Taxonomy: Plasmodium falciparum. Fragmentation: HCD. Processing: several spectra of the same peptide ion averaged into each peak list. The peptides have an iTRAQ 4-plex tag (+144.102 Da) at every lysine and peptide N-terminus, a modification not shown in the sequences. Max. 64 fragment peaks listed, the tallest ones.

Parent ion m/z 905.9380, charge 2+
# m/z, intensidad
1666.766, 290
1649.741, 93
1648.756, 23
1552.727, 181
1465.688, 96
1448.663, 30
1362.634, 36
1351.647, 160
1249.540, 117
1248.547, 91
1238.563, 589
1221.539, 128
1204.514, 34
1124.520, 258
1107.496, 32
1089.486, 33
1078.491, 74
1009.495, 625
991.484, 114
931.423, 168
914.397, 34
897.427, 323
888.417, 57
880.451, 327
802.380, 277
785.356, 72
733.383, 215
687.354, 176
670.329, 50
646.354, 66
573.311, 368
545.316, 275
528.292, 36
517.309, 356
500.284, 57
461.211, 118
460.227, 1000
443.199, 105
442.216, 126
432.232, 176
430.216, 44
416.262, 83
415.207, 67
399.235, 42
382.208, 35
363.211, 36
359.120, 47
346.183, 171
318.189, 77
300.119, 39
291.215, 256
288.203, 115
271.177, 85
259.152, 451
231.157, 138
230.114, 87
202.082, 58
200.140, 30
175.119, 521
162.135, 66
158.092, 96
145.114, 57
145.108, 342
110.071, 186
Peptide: NSNINDEFSETQLR 99%
Mods: only the fixed ones; Formula: C72[13C]3H119N22[15N]O29; Order not fixed by the main ion series: none
Labelled peaks: 145.108 is whole tag, 158.092 is y1-NH3, 175.119 is y1, 202.082 is int(SN), 230.114 is int(TQ), 231.157 is a1, 259.152 is b1, 271.177 is y2-NH3, 288.203 is y2, 318.189 is a2, 346.183 is b2, 359.120 is int(NDE), 399.235 is y3-NH3, 416.262 is y3, 432.232 is a3, 442.216 is b3-H2O, 443.199 is b3-NH3, 460.227 is b3, 500.284 is y4-NH3, 517.309 is y4, 545.316 is a4, 573.311 is b4, 646.354 is y5, 670.329 is b5-NH3, 687.354 is b5, 733.383 is y6, 785.356 is b6-NH3, 802.380 is b6, 880.451 is y7, 897.427 is prec-NH3(2+), 914.397 is b7-NH3, 931.423 is b7, 991.484 is y8-H2O, 1009.495 is y8, 1078.491 is b8, 1107.496 is y9-NH3, 1124.520 is y9, 1221.539 is y10-NH3, 1238.563 is y10, 1351.647 is y11, 1448.663 is y12-NH3, 1465.688 is y12, 1552.727 is y13